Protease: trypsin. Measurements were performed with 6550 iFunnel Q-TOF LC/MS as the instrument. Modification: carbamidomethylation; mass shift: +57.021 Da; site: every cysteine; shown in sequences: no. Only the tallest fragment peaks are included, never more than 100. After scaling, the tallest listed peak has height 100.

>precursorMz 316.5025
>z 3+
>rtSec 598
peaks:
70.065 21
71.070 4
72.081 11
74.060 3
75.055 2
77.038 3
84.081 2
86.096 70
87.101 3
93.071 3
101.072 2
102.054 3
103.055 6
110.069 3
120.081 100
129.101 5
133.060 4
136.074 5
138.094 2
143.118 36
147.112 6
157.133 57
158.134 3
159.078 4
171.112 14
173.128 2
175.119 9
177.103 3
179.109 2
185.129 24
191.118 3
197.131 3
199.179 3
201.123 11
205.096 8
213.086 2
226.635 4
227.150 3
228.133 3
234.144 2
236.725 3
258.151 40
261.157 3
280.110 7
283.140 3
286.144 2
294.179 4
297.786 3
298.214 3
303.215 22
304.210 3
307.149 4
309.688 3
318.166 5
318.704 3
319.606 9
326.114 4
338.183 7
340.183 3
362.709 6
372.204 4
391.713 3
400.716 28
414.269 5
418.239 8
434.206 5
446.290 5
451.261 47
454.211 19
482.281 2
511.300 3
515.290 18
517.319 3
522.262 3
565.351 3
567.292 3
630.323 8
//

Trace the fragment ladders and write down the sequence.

The uncharged mass of the precursor at m/z 316.5025 (3+) is 946.486 Da.

y ladder (C-terminus first), start = water + proton (19.018):
y1 175.119: +156.101 = R
y2 303.215: +128.096 = K
y3 418.239: +115.024 = D
y4 515.290: +97.051 = P
y5 630.323: +115.033 = D
Delta (MH+ - last y): 317.17 = a stretch of undetermined residues

Sequence with mass gaps: <gap 317.17>DPDKR.

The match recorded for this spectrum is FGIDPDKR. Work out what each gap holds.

- FGI: calculated 317.174, observed 317.17
Whole peptide: calculated 946.487 Da, measured 946.486.

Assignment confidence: high
Fragment assignments: imm P 70.07; imm P 13C 71.07; imm K-NH3 84.08; imm L/I 86.10; imm L/I 13C 87.10; imm F 120.08; internal GI-CO 143.12; internal GI 171.11; y1 175.12; a2 177.10; b2 205.10; internal DP 213.09; y4++ 258.15; y2 303.22; y5-NH3++ 307.15; y6++ 372.20; y7-H2O++ 391.71; y7++ 400.72; y3 418.24; y4 515.29; y5 630.32